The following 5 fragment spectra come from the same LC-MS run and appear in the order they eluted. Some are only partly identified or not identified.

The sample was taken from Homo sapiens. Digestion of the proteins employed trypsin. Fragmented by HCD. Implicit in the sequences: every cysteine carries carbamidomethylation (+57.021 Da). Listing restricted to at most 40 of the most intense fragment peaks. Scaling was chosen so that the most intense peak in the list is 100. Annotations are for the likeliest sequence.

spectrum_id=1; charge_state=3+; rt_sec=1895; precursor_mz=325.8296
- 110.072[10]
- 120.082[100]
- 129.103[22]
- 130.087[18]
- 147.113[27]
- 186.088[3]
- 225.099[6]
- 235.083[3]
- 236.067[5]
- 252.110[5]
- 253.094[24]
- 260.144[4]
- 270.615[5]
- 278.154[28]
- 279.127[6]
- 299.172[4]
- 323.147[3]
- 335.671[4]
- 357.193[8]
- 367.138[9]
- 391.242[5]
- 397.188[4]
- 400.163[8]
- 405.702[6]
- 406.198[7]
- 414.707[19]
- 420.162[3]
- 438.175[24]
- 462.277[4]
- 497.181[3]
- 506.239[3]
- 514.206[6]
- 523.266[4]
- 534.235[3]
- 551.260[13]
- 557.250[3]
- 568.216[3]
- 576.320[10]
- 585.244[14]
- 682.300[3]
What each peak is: 147.113 y1 +K, 278.154 y2 +M, 391.242 y3 +I, 462.277 y4 +A, 576.320 y5 +N, 357.193 y6^2+ +H, 414.707 y7^2+ +D, 400.163 b3 +FDH, 514.206 b4 +N, 585.244 b5 +A, 129.103 y1-18, 130.087 y1-17, 260.144 y2-18, 405.702 y7-18^2+, 406.198 y7-17^2+, 497.181 b4-17, 568.216 b5-17, 557.250 a5, 186.088 int. NA, 225.099 int. DH-28, 252.110 int. HN, 253.094 int. DH, 299.172 int. NAI, 323.147 int. HNA, 367.138 int. DHN, 438.175 int. DHNA, 110.072 immonium H, 120.082 immonium F
Assignment: FDHNAIMK (99%)
Modified residues: none
Calculated mass: 974.4644 Da
Cleavages seen: 7 of 7
Taxon: Homo sapiens

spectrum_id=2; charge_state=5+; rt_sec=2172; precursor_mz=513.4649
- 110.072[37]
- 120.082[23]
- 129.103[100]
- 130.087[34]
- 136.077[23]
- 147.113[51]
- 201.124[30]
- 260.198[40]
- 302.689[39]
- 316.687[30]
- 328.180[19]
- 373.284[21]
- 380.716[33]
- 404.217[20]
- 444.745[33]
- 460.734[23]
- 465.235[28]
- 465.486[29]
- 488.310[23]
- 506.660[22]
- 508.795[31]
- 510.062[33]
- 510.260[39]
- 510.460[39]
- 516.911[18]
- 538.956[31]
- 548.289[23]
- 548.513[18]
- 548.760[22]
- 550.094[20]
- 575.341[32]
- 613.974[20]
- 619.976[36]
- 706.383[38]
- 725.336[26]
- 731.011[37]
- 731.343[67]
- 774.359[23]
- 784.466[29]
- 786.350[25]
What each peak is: 147.113 y1 +K, 260.198 y2 +L, 373.284 y3 +L, 488.310 y4 +D, 575.341 y5 +S, 706.383 y6 +M, 774.359 y13^2+, 316.687 b5^2+, 380.716 b6^2+ +Q, 444.745 b7^2+ +Q, 508.795 b8^2+ +K, 619.976 b15^3+, 731.011 b18^3+ +MSD, 129.103 y1-18, 130.087 y1-17, 404.217 b3-18, 510.062 precursor-17^5+, 110.072 immonium H, 136.077 immonium Y, 510.260 precursor-17^5+ M+1, 510.460 precursor-17^5+ M+2, 731.343 b18^3+ M+1
Assignment: HRQPLQQKPYNNHSEMSDLLK (99%)
Modified residues: none
Calculated mass: 2562.2761 Da
Cleavages seen: 10 of 20
Taxon: Homo sapiens

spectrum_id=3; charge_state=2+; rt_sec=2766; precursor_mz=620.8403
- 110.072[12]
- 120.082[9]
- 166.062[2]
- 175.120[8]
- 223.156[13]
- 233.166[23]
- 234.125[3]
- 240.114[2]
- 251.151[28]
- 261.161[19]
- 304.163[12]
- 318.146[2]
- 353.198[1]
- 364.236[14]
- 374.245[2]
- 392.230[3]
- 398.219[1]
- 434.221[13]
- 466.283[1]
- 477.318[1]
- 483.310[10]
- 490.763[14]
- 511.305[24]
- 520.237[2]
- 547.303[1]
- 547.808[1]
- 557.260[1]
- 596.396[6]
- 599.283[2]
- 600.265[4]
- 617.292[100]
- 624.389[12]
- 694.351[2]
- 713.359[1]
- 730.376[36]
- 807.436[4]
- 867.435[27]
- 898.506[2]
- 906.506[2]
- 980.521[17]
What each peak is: 175.120 y1 +R, 304.163 y2 +E, 520.237 y4 +SE, 617.292 y5 +P, 730.376 y6 +I, 867.435 y7 +H, 434.221 y7^2+, 980.521 y8 +L, 490.763 y8^2+, 547.303 y9^2+ +I, 261.161 b2 +FI, 374.245 b3 +L, 511.305 b4 +H, 624.389 b5 +I, 599.283 y5-18, 600.265 y5-17, 233.166 a2, 483.310 a4, 596.396 a5, 223.156 int. LH-28, 251.151 int. LH, 364.236 int. ILH, 477.318 int. ILHI, 110.072 immonium H, 120.082 immonium F, 547.808 y9^2+ M+1
Assignment: FILHIPSEER (99%)
Modified residues: none
Calculated mass: 1239.6612 Da
Cleavages seen: 8 of 9
Taxon: Homo sapiens

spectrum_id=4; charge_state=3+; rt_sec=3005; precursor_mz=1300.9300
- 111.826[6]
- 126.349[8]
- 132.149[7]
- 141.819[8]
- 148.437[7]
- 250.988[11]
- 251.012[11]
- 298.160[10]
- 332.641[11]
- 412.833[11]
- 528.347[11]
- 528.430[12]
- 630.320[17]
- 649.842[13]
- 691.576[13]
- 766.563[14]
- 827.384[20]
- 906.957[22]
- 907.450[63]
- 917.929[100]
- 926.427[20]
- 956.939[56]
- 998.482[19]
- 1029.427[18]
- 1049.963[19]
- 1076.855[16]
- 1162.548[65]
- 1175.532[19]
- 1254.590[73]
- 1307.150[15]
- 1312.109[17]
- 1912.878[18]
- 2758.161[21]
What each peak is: 630.320 y6, 1912.878 y18, 956.939 y18^2+, 1049.963 y19^2+ +W, 1162.548 y22^2+ +PGA, 1254.590 y24^2+ +PS
Assignment: DNTTGSNSSLNTSLPSPGAWPYSASDNSFTNVHSTSAK picked at isotope +1 (55%)

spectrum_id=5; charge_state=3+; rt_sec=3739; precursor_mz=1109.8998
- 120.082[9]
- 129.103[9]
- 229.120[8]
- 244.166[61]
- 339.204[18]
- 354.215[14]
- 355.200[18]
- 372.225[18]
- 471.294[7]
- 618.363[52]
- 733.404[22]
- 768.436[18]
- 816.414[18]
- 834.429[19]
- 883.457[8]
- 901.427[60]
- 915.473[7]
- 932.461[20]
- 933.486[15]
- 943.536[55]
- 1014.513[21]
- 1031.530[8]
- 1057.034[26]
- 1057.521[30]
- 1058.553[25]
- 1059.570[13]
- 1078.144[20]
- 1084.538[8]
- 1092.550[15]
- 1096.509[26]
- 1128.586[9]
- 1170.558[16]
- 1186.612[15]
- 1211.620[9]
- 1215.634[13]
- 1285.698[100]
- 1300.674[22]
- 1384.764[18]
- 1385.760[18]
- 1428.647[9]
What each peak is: 244.166 y2 +PK, 372.225 y3 +Q, 471.294 y4 +V, 618.363 y5 +F, 943.536 y8 +PEV, 1058.553 y9 +D, 1186.612 y10 +Q, 1300.674 y11 +N, 1057.034 y18^2+, 1092.550 y19^2+ +A, 932.461 b10, 1031.530 b11 +V, 1215.634 b13 +LA, 129.103 y1-18, 354.215 y3-18, 355.200 y3-17, 229.120 int. EV, 339.204 int. PLQ, 120.082 immonium F
Assignment: VAASASLSNMVLAPLQSMQQNQDPEVFVQPK (90%)
Modified residues: none
Calculated mass: 3326.6639 Da
Cleavages seen: 12 of 30
Taxon: Homo sapiens